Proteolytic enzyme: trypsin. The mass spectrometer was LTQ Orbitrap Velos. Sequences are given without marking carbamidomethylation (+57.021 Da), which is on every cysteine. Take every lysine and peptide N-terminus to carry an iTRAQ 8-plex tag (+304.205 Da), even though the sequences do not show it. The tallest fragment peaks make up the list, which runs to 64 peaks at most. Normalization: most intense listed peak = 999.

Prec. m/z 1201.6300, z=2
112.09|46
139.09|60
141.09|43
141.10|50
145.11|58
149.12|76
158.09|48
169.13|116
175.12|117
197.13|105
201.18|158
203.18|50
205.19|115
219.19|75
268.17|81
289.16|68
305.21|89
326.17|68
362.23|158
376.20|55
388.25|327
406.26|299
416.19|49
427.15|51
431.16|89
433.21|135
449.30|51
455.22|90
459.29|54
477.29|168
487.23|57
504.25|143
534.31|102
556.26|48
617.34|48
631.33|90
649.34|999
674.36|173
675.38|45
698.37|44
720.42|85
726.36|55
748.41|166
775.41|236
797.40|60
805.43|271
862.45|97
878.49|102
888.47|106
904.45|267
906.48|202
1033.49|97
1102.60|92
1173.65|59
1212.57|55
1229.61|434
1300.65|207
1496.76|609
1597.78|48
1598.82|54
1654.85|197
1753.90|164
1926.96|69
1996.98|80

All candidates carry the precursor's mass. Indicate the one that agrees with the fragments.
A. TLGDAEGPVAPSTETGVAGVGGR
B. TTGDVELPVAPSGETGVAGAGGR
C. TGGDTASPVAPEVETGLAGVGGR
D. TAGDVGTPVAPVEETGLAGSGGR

Candidate D: TAGDVGTPVAPVEETGLAGSGGR. Matched b and y ions by option: 4 for A, 6 for B, 4 for C and 25 for D.

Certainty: 0.99
Peaks accounted for:
112.09: immonium R-NH3
158.09: y1-NH3
169.13: internal PV-CO
175.12: y1
197.13: internal PV
268.17: internal PVA
289.16: y3
376.20: y4
406.26: b1
416.19: y5-NH3
433.21: y5
449.30: a2
459.29: b2-H2O
477.29: b2
487.23: y6-NH3
504.25: y6
534.31: b3
556.26: internal PVEET
617.34: y7
631.33: b4-H2O
649.34: b4
674.36: y8
720.42: a5
748.41: b5
775.41: y9
805.43: b6
878.49: a7
888.47: b7-H2O
904.45: y10
906.48: b7
1033.49: y11
1102.60: b9
1173.65: b10
1212.57: y13-NH3
1229.61: y13
1300.65: y14
1496.76: y16
1654.85: y18
1753.90: y19
1996.98: y22